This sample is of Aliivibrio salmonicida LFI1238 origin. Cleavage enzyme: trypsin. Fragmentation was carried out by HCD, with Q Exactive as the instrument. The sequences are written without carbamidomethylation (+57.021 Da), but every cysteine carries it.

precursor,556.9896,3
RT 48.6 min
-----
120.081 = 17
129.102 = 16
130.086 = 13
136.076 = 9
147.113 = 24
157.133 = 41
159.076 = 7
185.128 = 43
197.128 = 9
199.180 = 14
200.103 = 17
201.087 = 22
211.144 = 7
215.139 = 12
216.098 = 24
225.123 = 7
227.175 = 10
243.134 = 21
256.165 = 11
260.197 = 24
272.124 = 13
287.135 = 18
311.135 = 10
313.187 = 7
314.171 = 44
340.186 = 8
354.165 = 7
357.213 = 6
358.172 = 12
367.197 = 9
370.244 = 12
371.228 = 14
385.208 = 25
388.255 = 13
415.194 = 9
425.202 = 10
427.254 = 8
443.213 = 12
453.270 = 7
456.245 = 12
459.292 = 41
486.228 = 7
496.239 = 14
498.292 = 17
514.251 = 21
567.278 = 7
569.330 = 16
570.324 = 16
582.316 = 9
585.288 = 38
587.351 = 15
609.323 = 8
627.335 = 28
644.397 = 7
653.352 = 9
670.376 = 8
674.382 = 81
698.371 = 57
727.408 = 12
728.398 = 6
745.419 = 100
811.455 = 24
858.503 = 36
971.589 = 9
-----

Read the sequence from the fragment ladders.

Precursor (3+) at m/z 556.9896: neutral mass 1667.947 Da.

y ladder, starting at 19.018 for water plus a proton, read from the C-terminus:
y1 147.113: +128.095 = K
y2 260.197: +113.084 = L/I
y3 388.255: +128.058 = Q
y4 459.292: +71.037 = A
y5 587.351: +128.059 = Q
y6 674.382: +87.031 = S
y7 745.419: +71.037 = A
y8 858.503: +113.084 = L/I
y9 971.589: +113.086 = L/I
MH+ - last y ion: 697.37 = an unassigned stretch

b series, read from the N-terminus, beginning at a proton (1.007):
b2 185.128: +184.121 = a gap, perhaps A + L/I
b3 314.171: +129.043 = E
b4 427.254: +113.083 = L/I
b6 627.335: +200.081 = a gap, perhaps A + E
b7 698.371: +71.036 = A
b8 811.455: +113.084 = L/I

The steps fix (184.121 Da)EL(200.081 Da)ALLASQAQLK, where a mass stands for residues that they leave open. Leu and Ile weigh the same, so both are written L.

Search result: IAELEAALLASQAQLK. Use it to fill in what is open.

- IA: calculated 184.121, observed 184.121
- EA: calculated 200.080, observed 200.081
Its calculated mass is 1667.946 Da, and the precursor gives 1667.947.

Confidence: 99%
What each peak is:
y1	147.113
y2	260.197
y3	388.255
y4	459.292
y5	587.351
y6	674.382
y7	745.419
y8	858.503
y9	971.589
b2	185.128
b3	314.171
b4	427.254
b6	627.335
b7	698.371
b8	811.455
y1-H2O	129.102
y1-NH3	130.086
y3-H2O	370.244
y3-NH3	371.228
y5-NH3	570.324
y7-H2O	727.408
y7-NH3	728.398
b6-H2O	609.323
a2	157.133
a7	670.376
int. AS	159.076
int. LL-CO	199.180
int. QA	200.103
int. AE	201.087
int. EL-CO	215.139
int. SQ	216.098
int. EL-H2O	225.123
int. LL	227.175
int. EL	243.134
int. AAL	256.165
int. EAA	272.124
int. ASQ	287.135
int. AQL	313.187
int. ASQA	358.172
int. LEAA	385.208
int. SQAQ	415.194
int. AELE	443.213